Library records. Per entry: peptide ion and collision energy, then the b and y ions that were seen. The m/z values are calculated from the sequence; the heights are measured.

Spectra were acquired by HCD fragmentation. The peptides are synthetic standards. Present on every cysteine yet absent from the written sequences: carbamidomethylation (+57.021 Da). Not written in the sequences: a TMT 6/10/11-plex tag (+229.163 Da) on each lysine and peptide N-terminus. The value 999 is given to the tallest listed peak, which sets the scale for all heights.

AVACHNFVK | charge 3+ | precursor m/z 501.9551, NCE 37
[301.207:130] = b1, [376.276:849] = y1, [384.705:290] = b5 2+, [400.276:290] = b2, [437.261:40] = y5 2+, [441.726:599] = b6 2+, [471.313:589] = b3, [475.344:569] = y2, [515.260:70] = b7 2+, [602.329:20] = y8 2+
[622.413:549] = y3, [631.344:999] = b4, [736.456:340] = y4, [768.402:70] = b5

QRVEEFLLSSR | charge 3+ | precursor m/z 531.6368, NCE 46
[120.081:999] = imm. F, [175.119:929] = y1, [257.669:290] = b2 2+, [262.151:140] = y2, [307.203:40] = b3 2+, [349.183:410] = y3, [358.229:400] = b1, [371.724:330] = b4 2+, [436.245:909] = b5 2+, [462.267:599] = y4
[509.780:639] = b6 2+, [514.330:40] = b2, [566.322:300] = b7 2+, [575.351:350] = y5, [618.341:40] = y10 2+, [622.864:50] = b8 2+, [666.380:30] = b9 2+, [722.420:340] = y6, [742.441:60] = b4, [851.462:200] = y7
[871.484:280] = b5, [980.505:190] = y8, [1018.552:200] = b6, [1079.573:170] = y9, [1131.636:90] = b7

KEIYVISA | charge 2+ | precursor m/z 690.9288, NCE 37
[177.087:80] = y2, [290.171:20] = y3, [496.813:999] = b4 2+, [546.347:749] = b5 2+, [587.428:20] = b1, [602.889:170] = b6 2+, [646.405:50] = b7 2+, [716.471:30] = b2, [829.555:40] = b3, [992.618:70] = b4
[1091.687:50] = b5

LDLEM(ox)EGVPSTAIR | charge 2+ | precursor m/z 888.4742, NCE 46
[175.119:529] = y1, [288.203:60] = y2, [343.254:240] = b1, [359.240:140] = y3, [458.281:999] = b2, [460.288:70] = y4, [547.320:20] = y5, [571.365:190] = b3, [644.373:120] = y6, [700.408:250] = b4
[743.441:20] = y7, [800.462:120] = y8, [929.505:40] = y9

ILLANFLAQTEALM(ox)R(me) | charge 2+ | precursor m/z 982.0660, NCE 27
[189.135:300] = y1, [336.170:60] = y2, [343.254:999] = b1, [449.254:60] = y3, [456.338:819] = b2, [520.291:250] = y4, [569.422:889] = b3, [640.460:619] = b4, [649.334:60] = y5, [750.381:110] = y6
[754.502:300] = b5, [878.440:130] = y7, [901.571:330] = b6, [1014.655:310] = b7, [1062.561:160] = y9, [1085.692:140] = b8, [1209.630:90] = y10, [1213.751:100] = b9, [1323.673:160] = y11, [1394.710:190] = y12
[1443.841:130] = b11, [1507.794:120] = y13, [1514.878:40] = b12, [1620.878:120] = y14, [1627.962:30] = b13

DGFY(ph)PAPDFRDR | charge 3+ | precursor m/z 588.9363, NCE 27
[175.119:170] = y1, [223.627:20] = y3 2+, [290.146:20] = y2, [297.161:649] = y4 2+, [345.197:110] = b1, [354.675:20] = y5 2+, [402.219:20] = b2, [403.201:999] = y6 2+, [438.720:10] = y7 2+, [487.246:120] = y8 2+
[549.287:60] = b3, [593.315:60] = y4, [710.806:30] = y11 2+, [792.317:130] = b4, [795.845:80] = b11 2+, [960.407:230] = b6, [1172.486:80] = b8

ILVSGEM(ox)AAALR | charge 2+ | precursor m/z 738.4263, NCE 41
[175.119:769] = y1, [288.203:80] = y2, [343.254:999] = b1, [359.240:90] = y3, [430.277:120] = y4, [456.338:759] = b2, [501.314:230] = y5, [555.407:470] = b3, [642.439:260] = b4, [648.350:10] = y6
[699.460:220] = b5, [828.503:430] = b6, [921.446:20] = y9, [975.538:20] = b7, [1046.575:20] = b8, [1133.598:10] = y11

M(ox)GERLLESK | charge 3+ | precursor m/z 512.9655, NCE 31
[360.189:270] = b4 2+, [376.276:240] = y1, [377.206:60] = b1, [416.731:50] = b5 2+, [463.308:999] = y2, [473.273:70] = b6 2+, [487.813:360] = y6 2+, [537.794:250] = b7 2+, [552.335:100] = y7 2+, [563.270:80] = b3
[580.845:839] = y8 2+, [592.350:769] = y3, [705.434:320] = y4, [818.518:350] = y5, [1161.614:70] = b8